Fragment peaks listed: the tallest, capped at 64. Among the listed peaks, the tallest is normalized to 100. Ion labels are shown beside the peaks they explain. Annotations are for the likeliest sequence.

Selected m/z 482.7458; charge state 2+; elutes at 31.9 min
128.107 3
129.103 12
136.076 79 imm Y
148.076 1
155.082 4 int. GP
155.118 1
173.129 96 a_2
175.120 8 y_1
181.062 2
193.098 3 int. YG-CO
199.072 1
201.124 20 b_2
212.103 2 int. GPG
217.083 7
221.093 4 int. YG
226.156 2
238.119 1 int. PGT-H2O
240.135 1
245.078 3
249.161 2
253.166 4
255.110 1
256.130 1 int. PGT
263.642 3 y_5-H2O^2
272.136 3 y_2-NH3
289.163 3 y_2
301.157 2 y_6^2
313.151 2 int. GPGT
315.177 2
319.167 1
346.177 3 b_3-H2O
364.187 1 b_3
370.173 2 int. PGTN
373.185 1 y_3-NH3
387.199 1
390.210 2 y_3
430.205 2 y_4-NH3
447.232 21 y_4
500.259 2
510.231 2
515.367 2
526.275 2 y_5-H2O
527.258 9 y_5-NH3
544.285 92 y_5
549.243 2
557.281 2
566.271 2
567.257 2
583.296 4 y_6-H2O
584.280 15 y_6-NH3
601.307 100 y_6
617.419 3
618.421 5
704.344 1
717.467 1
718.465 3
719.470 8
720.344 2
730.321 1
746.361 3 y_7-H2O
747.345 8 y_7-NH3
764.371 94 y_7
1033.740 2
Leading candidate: SLYGPGTNR [near certain, 99%]
Mass error: -0.4 ppm
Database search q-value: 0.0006
Source protein: U3 small nucleolar RNA-associated protein NOL7 (NOL7, Q9UMY1)
Residues: 197-205
Organism: Homo sapiens
Residues whose order the peaks leave open: S1-L2

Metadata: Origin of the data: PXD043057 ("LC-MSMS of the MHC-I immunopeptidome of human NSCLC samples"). The sample comes from Homo sapiens. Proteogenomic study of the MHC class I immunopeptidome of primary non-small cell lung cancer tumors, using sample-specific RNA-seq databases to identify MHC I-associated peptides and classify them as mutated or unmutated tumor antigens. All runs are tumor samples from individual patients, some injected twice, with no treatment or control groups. Sample details: material: lung tumor tissue; clinical group: non-small cell lung carcinoma; extract: MHC class I immunoprecipitation (W6/32), eluted peptides. The samples were not digested with a protease. Analysis was carried out on orbitrap.